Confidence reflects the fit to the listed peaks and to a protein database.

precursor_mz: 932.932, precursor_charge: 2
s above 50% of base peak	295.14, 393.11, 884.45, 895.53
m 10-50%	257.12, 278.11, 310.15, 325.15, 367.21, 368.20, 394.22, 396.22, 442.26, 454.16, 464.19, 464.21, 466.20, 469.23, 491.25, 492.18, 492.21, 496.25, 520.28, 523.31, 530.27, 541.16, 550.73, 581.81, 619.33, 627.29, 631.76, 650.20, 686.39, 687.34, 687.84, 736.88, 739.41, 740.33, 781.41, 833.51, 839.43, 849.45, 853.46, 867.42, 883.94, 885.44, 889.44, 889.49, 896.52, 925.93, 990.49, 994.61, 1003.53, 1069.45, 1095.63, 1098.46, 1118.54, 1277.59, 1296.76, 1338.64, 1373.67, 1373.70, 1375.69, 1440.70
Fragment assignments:
y4 520.28
y12 1373.70
y12(2+) 687.34
y13(2+) 736.88
y15(2+) 849.45
b3 393.11
b4 492.18
b3-H3PO4 295.14
b9-H3PO4 889.44
a4 464.19
parent-H3PO4(2+) 883.94
internal PAAQQ 496.25
internal PAAQQM 627.29
y12(2+) iso1 687.84
parent-H3PO4(2+) iso1 884.45
Assignment: S[Phospho]PQVPAAQQMLNFPEK [high, 90%]
Modified residues: phosphorylation on S1
Calculated monoisotopic mass: 1863.8590 Da
Share of listed intensity explained: 35%
Bond coverage: 4 of 15
Source protein: SWI/SNF complex subunit SMARCC1 (SMARCC1, Q92922)
Organism: Homo sapiens
Order not shown by the fragments: P2-Q3, P5-N12, F13-K16

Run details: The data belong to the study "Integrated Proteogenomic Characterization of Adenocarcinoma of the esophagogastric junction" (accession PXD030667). Sample origin: Homo sapiens. Proteins were cut into peptides with trypsin. MS used: autoflex.